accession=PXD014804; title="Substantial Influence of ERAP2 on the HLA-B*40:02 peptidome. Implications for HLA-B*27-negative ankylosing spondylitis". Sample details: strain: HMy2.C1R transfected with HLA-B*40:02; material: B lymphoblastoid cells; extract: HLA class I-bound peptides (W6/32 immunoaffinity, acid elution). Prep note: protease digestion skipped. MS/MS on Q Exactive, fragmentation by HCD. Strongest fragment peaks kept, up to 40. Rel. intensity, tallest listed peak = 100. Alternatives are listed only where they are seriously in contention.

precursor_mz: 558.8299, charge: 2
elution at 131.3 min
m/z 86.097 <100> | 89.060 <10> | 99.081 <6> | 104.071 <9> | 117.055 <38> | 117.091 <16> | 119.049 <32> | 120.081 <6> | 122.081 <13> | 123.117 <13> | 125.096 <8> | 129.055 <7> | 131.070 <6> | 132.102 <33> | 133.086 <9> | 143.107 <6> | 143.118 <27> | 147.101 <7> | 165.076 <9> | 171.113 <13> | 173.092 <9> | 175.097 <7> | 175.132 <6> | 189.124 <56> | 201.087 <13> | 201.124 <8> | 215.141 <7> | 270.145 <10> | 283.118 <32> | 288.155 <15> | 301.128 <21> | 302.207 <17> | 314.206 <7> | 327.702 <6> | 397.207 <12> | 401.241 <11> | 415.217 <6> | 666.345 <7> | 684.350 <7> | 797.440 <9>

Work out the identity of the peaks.
L/I immonium 86.097
y1 132.102
y2-H2O 171.113
a2 173.092
y2 189.124
b2 201.087
int. LS 201.124
int. TL 215.141
int. LSS-H2O 270.145
int. LSS 288.155
y3 302.207
int. LLS 314.206
b4-H2O 397.207
int. LLSS 401.241
b4 415.217
b7-H2O 684.350
b8-H2O 797.440

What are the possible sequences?
AETLLSSLLGL (near certain, 99%)

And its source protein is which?
Protein OS-9 (OS9, Q13438), residues 3 to 13.

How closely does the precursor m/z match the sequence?
Expected m/z 558.8292; deviation +1.3 ppm.

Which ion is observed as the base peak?
You are looking at L/I immonium at m/z 86.097, which corresponds to the immonium ion of leucine or isoleucine.

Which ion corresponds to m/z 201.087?
Assignment for m/z 201.087: b2, i.e. the first 2 residues (AE), charge 1+.